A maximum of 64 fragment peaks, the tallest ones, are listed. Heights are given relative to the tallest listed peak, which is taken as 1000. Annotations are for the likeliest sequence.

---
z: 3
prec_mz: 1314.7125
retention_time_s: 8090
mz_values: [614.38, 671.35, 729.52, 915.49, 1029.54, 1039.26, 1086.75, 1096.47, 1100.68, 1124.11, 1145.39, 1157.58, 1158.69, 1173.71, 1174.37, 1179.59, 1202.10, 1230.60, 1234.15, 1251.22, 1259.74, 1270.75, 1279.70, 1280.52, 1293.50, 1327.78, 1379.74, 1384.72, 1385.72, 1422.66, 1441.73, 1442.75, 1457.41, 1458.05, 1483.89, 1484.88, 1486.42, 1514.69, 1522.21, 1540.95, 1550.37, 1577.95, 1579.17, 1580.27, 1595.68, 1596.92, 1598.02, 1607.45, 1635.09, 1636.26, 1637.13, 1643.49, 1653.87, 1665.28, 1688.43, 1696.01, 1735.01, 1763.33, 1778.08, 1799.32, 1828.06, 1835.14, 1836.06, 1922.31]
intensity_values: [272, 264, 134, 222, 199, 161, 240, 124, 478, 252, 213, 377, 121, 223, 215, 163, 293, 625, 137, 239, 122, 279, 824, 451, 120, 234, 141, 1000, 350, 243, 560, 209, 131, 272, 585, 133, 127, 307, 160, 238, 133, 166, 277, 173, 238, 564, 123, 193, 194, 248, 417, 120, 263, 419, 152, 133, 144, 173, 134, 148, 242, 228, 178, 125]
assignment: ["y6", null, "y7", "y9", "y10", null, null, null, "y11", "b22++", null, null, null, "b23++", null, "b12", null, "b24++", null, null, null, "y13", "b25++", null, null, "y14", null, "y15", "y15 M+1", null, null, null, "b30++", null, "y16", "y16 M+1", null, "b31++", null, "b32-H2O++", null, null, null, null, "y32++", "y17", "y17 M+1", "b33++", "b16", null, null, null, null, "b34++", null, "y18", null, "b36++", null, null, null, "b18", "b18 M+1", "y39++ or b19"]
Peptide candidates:
1. VAVAGGIK[Carbamidomethyl]PDTIKDIVAESPDLVIVGGGIANADDPVEAAK	15%
2. [Carbamidomethyl]-VAVAGGIKPDTIKDIVAESPDLVIVGGGIANADDPVEAAK	10%
3. VAVAGGIKPDTIKDIVAESPD[Carbamidomethyl]LVIVGGGIANADDPVEAAK	5%

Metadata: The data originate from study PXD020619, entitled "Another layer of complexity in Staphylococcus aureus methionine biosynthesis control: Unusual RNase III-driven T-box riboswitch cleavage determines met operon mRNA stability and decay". The sample analysed here came from Staphylococcus aureus subsp. aureus str. Newman. Conditions of this sample: strain: Newman; material: cells; medium: chemically defined medium without methionine; treatment: methionine addition after methionine deprivation; dose: 10 mM methionine; time: 60 min after methionine addition; method: Orbitrap Elite, label-free. The protein sample was treated with trypsin for digestion. Fragmentation method: CID. Low-resolution MS/MS; allow 0.5 m/z on fragment masses.